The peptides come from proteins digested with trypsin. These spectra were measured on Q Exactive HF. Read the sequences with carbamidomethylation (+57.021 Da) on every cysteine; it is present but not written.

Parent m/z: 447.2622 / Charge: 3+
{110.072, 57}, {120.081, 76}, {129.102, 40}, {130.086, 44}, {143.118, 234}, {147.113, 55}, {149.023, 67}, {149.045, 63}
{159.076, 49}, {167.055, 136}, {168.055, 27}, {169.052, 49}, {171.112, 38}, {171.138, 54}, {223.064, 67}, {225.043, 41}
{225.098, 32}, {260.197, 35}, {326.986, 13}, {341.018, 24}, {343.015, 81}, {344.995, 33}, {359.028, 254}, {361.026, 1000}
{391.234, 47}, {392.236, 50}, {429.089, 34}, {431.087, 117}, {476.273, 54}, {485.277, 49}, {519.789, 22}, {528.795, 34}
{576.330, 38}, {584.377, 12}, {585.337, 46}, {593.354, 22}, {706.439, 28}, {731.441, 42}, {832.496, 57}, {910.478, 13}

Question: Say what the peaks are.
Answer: y1 (147.113) | y2 (260.197) | y6 (584.377) | y7 (731.441) | y8 (832.496) | y9++ (485.277) | y10++ (528.795) | y11++ (585.337) | b2 (171.112) | y1-H2O (129.102) | y1-NH3 (130.086) | y9-H2O++ (476.273) | y10-H2O++ (519.789) | y11-H2O++ (576.330) | a2 (143.118) | immonium H (110.072) | immonium F (120.081)

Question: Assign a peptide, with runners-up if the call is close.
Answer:
* AVLSHTFGGPLLK [99%]

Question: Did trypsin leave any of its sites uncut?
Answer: No missed sites.